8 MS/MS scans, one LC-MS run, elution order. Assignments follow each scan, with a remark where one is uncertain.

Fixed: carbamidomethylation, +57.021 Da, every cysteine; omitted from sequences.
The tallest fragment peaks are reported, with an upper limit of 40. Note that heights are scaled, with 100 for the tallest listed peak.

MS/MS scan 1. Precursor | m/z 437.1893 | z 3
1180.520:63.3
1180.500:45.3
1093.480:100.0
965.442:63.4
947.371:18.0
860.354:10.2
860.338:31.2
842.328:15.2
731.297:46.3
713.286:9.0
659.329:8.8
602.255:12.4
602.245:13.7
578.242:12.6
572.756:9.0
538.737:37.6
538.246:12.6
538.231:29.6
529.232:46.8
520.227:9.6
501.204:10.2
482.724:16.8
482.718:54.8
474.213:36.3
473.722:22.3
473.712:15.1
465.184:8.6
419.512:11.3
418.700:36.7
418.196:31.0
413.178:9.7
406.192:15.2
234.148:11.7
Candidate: ESEETRGDGDSK 99%
Peaks accounted for:
y2	234.148
y4	406.192
y8 2+	418.196
y9-H2O 2+	473.712
y9-NH3 2+	474.213
y9 2+	482.718
y10-H2O 2+	538.231
y10-NH3 2+	538.737
y6	578.242
y10	1093.480
y11	1180.500

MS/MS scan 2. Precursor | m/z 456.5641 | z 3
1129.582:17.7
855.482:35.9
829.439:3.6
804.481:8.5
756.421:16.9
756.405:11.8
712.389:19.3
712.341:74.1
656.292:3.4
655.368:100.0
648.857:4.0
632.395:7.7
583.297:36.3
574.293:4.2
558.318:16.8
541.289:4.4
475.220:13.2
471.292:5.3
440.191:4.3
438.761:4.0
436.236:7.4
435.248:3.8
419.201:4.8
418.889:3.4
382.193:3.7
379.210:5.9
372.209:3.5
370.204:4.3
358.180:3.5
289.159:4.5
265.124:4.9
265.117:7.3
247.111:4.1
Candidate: GYEYVTPHFVR 99%
Peaks accounted for:
y6-NH3 2+	370.204
y4-NH3	541.289
y4	558.318
y9 2+	574.293
y5	655.368
y6	756.421
y7	855.482
y9-H2O	1129.582

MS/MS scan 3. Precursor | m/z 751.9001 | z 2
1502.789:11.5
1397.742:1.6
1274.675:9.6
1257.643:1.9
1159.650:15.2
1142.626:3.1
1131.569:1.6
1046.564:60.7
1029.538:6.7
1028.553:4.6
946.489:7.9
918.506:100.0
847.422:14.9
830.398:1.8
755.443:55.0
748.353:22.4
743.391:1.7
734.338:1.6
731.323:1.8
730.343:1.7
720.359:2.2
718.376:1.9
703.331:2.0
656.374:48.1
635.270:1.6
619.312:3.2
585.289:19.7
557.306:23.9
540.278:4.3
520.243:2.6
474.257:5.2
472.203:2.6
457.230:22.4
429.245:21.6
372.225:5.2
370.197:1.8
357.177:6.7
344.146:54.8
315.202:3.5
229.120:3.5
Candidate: DLDLQYVVQGGPAK 99%
Peaks accounted for:
b2	229.120
y3	315.202
b3	344.146
DLQ internal	357.177
y4	372.225
y5	429.245
b4	457.230
DLQY internal	520.243
y6-NH3	540.278
y6	557.306
b5	585.289
y7	656.374
a6	720.359
b6-H2O	730.343
b6-NH3	731.323
p-NH3 2+	743.391
b6	748.353
y8	755.443
b7-NH3	830.398
b7	847.422
y9	918.506
b8	946.489
y10-NH3	1029.538
y10	1046.564
b10	1131.569
y11-NH3	1142.626
y11	1159.650
y12-NH3	1257.643
y12	1274.675
p	1502.789

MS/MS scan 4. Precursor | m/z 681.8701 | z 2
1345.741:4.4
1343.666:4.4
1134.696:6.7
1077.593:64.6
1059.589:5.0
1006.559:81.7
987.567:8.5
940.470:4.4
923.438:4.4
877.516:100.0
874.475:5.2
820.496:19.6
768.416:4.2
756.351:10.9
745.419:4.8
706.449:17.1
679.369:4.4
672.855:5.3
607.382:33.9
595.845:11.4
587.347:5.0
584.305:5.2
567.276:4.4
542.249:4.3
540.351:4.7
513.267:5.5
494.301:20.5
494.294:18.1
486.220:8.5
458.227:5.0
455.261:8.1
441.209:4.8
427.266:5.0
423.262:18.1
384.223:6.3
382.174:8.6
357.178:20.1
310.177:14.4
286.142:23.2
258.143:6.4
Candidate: DGLAEGNVLAIYK 99%
Peaks accounted for:
a3	258.143
b3	286.142
y2	310.177
b4	357.178
GNVL internal	384.223
y3	423.262
a5	458.227
b5	486.220
y4	494.294
y11 2+	595.845
y5	607.382
p-H2O 2+	672.855
y6	706.449
b8	756.351
y7	820.496
y8	877.516
b10-NH3	923.438
b10	940.470
y9	1006.559
y10-H2O	1059.589
y10	1077.593

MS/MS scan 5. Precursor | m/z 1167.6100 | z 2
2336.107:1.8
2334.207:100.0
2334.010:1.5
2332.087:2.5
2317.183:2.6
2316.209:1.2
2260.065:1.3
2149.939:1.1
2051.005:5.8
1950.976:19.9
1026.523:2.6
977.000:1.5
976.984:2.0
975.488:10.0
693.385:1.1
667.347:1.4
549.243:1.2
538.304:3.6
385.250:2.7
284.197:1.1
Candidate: GLITPPNYPINEGTSLEPFFK 90%
Peaks accounted for:
b3	284.197
b4	385.250
y4	538.304
y5	667.347
y17 2+	975.488
y18	2051.005
p	2334.207

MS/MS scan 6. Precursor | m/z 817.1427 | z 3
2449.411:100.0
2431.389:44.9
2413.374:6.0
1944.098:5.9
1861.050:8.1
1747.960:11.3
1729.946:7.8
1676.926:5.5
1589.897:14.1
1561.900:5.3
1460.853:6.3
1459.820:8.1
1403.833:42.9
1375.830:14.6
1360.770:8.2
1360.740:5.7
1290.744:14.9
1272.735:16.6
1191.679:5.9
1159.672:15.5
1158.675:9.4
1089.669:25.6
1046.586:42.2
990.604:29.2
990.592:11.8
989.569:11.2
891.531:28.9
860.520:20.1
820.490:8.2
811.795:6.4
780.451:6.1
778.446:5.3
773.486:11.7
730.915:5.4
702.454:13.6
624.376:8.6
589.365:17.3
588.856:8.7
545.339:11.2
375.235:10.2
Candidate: VLKDPAPVAVVSNLGESAITLSLR 99%
Peaks accounted for:
y3	375.235
b11 2+	545.339
b12 2+	588.856
y5	589.365
b6	624.376
y6	702.454
y7	773.486
b8	820.490
y8	860.520
b9	891.531
y9	989.569
b10	990.604
y10	1046.586
b11	1089.669
b12-H2O	1158.675
y11	1159.672
b13-H2O	1272.735
b13	1290.744
y13	1360.740
a14	1375.830
b14	1403.833
y14	1459.820
b15	1460.853
a16	1561.900
b16	1589.897
b17	1676.926
b18-H2O	1729.946
b18	1747.960
b19	1861.050
b20-H2O	1944.098
p	2449.411

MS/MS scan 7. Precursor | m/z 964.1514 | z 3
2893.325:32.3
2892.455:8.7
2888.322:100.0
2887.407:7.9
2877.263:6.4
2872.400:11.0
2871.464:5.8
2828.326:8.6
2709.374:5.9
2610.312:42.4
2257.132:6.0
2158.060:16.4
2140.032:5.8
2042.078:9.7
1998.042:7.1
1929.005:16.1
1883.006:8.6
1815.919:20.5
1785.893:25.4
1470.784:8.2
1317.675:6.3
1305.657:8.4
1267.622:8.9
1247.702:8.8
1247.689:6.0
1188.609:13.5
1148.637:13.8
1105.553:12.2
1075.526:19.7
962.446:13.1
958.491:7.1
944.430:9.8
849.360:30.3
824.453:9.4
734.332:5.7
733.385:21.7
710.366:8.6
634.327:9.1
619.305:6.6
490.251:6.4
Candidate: STFLNAVSGDLPIDSGQILIDDEDVTR 90%
Peaks accounted for:
y5	619.305
b6	634.327
b7	733.385
y6	734.332
y7	849.360
y8-H2O	944.430
y8	962.446
y9	1075.526
b11	1105.553
y10	1188.609
y16	1785.893
b18	1815.919
b19	1929.005
b20	2042.078
y20-H2O	2140.032
y20	2158.060
y21	2257.132

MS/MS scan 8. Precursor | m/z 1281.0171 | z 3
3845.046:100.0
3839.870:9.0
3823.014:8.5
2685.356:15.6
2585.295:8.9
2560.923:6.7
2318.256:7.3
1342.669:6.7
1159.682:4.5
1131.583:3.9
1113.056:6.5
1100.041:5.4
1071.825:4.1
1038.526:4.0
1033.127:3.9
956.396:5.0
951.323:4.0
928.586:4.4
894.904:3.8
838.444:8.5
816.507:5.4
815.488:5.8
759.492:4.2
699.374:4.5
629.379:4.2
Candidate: KNADPQLAQATVTWNQNTNQFTLVGATIGTGVLAVAK 60%
Peaks accounted for:
y9	815.488
b8	838.444
y10	928.586
b24 2+	1342.669
b23	2585.295

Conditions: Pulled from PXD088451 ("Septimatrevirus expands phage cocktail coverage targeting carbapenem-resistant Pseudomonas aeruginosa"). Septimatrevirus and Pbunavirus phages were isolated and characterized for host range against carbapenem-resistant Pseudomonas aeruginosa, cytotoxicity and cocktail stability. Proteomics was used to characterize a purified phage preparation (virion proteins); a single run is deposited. Protein cleavage by trypsin. The spectra were recorded on timsTOF HT.